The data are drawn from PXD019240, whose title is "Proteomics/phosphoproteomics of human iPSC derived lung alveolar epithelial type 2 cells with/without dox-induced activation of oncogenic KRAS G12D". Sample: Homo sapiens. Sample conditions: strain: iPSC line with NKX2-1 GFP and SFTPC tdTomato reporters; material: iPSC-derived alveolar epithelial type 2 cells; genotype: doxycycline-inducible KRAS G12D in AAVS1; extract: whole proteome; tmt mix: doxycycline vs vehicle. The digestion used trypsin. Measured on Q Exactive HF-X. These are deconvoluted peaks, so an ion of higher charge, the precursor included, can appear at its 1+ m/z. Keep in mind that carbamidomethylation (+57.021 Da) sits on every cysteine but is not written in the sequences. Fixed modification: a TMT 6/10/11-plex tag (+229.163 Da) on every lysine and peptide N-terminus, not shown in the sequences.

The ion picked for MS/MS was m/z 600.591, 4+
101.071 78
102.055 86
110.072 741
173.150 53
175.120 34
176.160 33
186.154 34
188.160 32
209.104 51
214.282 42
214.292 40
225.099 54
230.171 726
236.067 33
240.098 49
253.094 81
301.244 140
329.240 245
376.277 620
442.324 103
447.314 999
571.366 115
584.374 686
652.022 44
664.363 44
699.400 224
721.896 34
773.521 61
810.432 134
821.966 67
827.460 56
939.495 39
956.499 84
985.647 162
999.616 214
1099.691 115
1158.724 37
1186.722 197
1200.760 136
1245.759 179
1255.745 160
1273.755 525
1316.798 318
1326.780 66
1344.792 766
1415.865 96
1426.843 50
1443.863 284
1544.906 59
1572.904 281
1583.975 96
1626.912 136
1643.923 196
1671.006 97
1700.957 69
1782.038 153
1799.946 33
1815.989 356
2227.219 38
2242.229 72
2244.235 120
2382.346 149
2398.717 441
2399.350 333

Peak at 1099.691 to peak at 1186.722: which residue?
The residue mass of serine (S) is 87.032, which matches the gap of 87.031.

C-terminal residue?
Lysine (K).

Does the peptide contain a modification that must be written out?
None to report.

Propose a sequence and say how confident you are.
VIEGKNSSAVEQDHAK
Assignment confidence: 0.99

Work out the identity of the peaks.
[(101.071, "immonium Q"), (102.055, "immonium E"), (110.072, "immonium H"), (209.104, "HA internal"), (225.099, "DH-CO internal"), (230.171, "cleaved tag"), (253.094, "DH internal"), (301.244, "a1"), (329.240, "b1"), (376.277, "y1"), (442.324, "b2"), (447.314, "y2"), (571.366, "b3"), (584.374, "y3"), (699.400, "y4"), (810.432, "y5-NH3"), (827.460, "y5"), (956.499, "y6"), (985.647, "b5"), (1099.691, "b6"), (1158.724, "a7"), (1186.722, "b7"), (1245.759, "a8"), (1255.745, "b8-H2O"), (1273.755, "b8"), (1316.798, "a9"), (1326.780, "b9-H2O"), (1344.792, "b9"), (1415.865, "a10"), (1426.843, "b10-NH3"), (1443.863, "b10"), (1544.906, "a11"), (1572.904, "b11"), (1700.957, "b12"), (1815.989, "b13"), (2399.350, "parent")]

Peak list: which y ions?
y1, y2, y3, y4, y5 and y6.

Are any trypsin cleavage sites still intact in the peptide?
1: after K5.

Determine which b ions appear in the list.
b1, b2, b3, b5, b6, b7, b8, b9, b10, b11, b12 and b13.